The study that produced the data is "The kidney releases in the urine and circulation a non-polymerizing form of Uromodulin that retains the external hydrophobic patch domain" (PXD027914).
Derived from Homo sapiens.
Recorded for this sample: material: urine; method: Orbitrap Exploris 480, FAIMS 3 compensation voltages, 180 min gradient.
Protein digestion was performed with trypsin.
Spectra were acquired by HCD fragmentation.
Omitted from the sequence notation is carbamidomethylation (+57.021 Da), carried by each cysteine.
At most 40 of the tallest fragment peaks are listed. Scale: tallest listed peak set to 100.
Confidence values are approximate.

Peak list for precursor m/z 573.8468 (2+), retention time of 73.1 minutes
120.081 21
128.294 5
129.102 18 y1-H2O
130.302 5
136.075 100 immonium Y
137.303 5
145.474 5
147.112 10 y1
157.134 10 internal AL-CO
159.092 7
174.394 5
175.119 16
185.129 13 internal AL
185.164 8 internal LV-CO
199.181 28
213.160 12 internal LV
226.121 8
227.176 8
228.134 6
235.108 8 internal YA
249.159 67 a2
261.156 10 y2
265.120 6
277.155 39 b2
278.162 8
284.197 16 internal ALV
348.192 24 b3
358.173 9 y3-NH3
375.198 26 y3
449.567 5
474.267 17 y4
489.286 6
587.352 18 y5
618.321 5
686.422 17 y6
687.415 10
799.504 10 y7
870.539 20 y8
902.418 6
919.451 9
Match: LYALVLVNNK (99%)
Calculated monoisotopic mass: 1145.6808 Da
Precursor error: -1.6 ppm
Intensity explained: 72%
Backbone bonds with an ion: 8 of 9
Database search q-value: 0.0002
Protein match: Biglycan (BGN, P21810)
Measured neutral mass: 1145.679 Da
Order not shown by the fragments: L1-Y2